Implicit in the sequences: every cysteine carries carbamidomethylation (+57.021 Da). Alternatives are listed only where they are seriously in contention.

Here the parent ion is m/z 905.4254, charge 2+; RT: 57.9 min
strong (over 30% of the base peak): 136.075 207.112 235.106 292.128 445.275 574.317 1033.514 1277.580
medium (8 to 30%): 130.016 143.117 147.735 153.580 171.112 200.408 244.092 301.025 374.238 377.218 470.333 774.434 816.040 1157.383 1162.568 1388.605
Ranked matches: {"AYGLQDEGSDTVEANLK": "very strong"}
Modifications: none | Intensity explained: 78% | Cleavages seen: 8 of 16 | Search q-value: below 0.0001 | Organism: Nitrospira moscoviensis | Neutral mass: 1808.836 Da
Fragment annotation:
y3: 374.238
y4: 445.275
y5: 574.317
y7: 774.434
y10: 1033.514
y12: 1277.580
b2: 235.106
b3: 292.128
y13-17: 1388.605
a2: 207.112
internal GL-28: 143.117
internal GL: 171.112
internal QD: 244.092
imm(Y): 136.075

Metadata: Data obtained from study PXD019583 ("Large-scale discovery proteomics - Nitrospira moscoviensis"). Sample: Nitrospira moscoviensis. Sample details: run type: fraction series; strain: M-1; genome: NZ_CP011801.1; material: cells; medium: NOB mineral salts medium with nitrite; setting: membrane bioreactor, steady state; extract: soluble protein fraction, high pH reversed-phase fractionated; fraction: high pH fraction 8. Peptides were produced with trypsin as the protease. The instrument was Q Exactive.